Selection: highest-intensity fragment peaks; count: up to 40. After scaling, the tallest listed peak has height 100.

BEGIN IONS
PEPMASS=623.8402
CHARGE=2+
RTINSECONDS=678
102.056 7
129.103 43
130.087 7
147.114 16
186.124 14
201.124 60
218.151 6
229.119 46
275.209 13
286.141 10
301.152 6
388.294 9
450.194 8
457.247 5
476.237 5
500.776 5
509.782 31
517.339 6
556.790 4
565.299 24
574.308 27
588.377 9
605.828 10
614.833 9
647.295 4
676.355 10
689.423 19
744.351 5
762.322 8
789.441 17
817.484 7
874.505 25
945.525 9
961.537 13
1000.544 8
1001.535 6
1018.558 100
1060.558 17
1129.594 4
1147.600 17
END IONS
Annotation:
* 147.114 = y1
* 275.209 = y2
* 388.294 = y3
* 517.339 = y4
* 588.377 = y5
* 689.423 = y6
* 817.484 = y7
* 874.505 = y8
* 961.537 = y9
* 1018.558 = y10
* 509.782 = y10(2+)
* 1147.600 = y11
* 574.308 = y11(2+)
* 229.119 = b2
* 286.141 = b3
* 129.103 = y1-18
* 130.087 = y1-17
* 1000.544 = y10-18
* 1001.535 = y10-17
* 500.776 = y10-18(2+)
* 1129.594 = y11-18
* 565.299 = y11-18(2+)
* 201.124 = a2
* 614.833 = parent-18(2+)
* 301.152 = int. QTA
* 102.056 = E immonium
Putative IDs:
- VEGSGQTAEIKK	99%
PTMs: none; Elemental formula: C52H91N15O20; Precursor error: +7.5 ppm; Intensity explained: 81%; Bond coverage: 11 of 11; From protein: Chaperonin GroEL (groEL, A0A8S0XW11); Termini: one end was not made by the enzyme; Order taken from the database: none

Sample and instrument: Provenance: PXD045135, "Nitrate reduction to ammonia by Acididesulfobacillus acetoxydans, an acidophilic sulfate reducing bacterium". Sample source (organism): Acididesulfobacillus acetoxydans. Sample details: strain: DSM 29876; material: cells; medium: anoxic basal medium with glycerol and yeast extract; time: mid-exponential phase; treatment: nitrate as electron acceptor (20 mM nitrate). Digestion enzyme: trypsin. Recorded with HCD fragmentation (instrument: Orbitrap Exploris 480).